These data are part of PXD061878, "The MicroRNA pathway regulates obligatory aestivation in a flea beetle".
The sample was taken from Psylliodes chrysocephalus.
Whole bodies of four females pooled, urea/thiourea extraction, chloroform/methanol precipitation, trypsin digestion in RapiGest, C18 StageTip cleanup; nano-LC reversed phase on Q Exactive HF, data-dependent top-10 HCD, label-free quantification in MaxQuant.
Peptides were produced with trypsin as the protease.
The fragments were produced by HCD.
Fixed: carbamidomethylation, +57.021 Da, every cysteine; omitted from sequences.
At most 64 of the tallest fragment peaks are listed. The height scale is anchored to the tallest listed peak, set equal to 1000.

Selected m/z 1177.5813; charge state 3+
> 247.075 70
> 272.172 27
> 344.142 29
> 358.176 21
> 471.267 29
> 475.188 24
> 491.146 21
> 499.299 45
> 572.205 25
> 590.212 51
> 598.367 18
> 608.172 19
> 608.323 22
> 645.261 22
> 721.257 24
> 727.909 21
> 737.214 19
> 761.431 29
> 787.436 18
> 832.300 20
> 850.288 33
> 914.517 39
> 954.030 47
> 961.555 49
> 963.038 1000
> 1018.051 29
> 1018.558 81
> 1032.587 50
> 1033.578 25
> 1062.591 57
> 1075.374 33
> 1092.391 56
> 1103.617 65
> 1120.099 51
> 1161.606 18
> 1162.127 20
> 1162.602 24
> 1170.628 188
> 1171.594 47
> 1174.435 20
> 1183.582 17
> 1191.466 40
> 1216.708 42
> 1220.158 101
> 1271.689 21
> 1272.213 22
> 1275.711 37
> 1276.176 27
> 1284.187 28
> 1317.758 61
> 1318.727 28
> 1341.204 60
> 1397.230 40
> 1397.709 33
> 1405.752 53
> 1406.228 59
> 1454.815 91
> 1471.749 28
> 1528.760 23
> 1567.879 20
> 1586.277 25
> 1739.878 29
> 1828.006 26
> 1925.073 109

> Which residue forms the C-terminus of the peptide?
Arginine, i.e. R.

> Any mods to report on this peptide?
No reportable modification.

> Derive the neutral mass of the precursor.
(m/z − 1.00728) × 3 = 3529.722 Da.

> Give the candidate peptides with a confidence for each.
#1 MDIDDMENQVTDAQPPYIHTLAASLYVGGLPR	90%

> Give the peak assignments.
272.172 [y2], 499.299 [y5], 598.367 [y6], 761.431 [y7], 961.555 [y9], 1032.587 [y10], 1103.617 [y11], 1216.708 [y12], 1317.758 [y13], 1454.815 [y14], 727.909 [y14^2], 1567.879 [y15], 1828.006 [y17], 914.517 [y17^2], 1925.073 [y18], 963.038 [y18^2], 1062.591 [y20^2], 1120.099 [y21^2], 1170.628 [y22^2], 1220.158 [y23^2], 1284.187 [y24^2], 1341.204 [y25^2], 1528.760 [y28^2], 1586.277 [y29^2], 247.075 [b2], 475.188 [b4], 590.212 [b5], 721.257 [b6], 850.288 [b7], 1092.391 [b9], 1191.466 [b10], 954.030 [y18-H2O^2], 1018.051 [y19-H2O^2], 1018.558 [y19-NH3^2], 1161.606 [y22-H2O^2], 1162.127 [y22-NH3^2], 1397.230 [y26-NH3^2], 572.205 [b5-H2O], 1075.374 [b9-NH3], 1174.435 [b10-NH3], 358.176 [int PPY], 491.146 [int DDME], 608.323 [int PPYIH]

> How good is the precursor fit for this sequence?
That is an error of +10.3 ppm, since the calculated m/z is 1177.5692.

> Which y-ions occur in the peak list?
y2, y5, y6, y7, y9, y10, y11, y12, y13, y14, y15, y17, y18, y20, y21, y22, y23, y24, y25, y28 and y29.

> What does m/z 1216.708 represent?
It is y12 at m/z 1216.708: the last 12 residues (LAASLYVGGLPR), charge 1+.

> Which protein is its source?
Laminin G domain-containing protein (PSYICH_LOCUS15766, A0A9P0GJJ8), residues 374 to 405.